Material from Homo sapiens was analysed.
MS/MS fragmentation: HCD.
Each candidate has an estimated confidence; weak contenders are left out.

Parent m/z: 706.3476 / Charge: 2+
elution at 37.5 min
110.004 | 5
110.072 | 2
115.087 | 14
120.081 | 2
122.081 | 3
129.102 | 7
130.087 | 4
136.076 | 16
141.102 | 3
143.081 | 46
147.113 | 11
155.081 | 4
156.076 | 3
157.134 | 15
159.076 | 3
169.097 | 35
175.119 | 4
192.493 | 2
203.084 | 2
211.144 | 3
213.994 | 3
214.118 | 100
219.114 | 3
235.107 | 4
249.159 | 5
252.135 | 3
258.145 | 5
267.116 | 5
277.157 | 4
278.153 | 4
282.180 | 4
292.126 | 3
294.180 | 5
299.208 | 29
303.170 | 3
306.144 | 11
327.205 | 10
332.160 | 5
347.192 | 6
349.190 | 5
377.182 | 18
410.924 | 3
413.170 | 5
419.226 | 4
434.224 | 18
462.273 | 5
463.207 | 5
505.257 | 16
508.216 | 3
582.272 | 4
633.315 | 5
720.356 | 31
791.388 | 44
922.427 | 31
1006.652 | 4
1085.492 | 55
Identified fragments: 147.113: y1, 347.192: y3, 434.224: y4, 505.257: y5, 633.315: y6, 720.356: y7, 791.388: y8, 922.427: y9, 1085.492: y10, 143.081: b2, 214.118: b3, 327.205: b4, 129.102: y1-H2O, 130.087: y1-NH3, 258.145: y2-H2O, 115.087: a2, 299.208: a4, 159.076: int AS, 203.084: int MA, 249.159: int IY-CO, 277.157: int IY, 419.226: int AAIY, 136.076: imm Y
Call: AAAIYMASQASAEK, very strong
Mods: none
Calculated mass: 1410.6813 Da
Explained intensity: 71%
Organism: Homo sapiens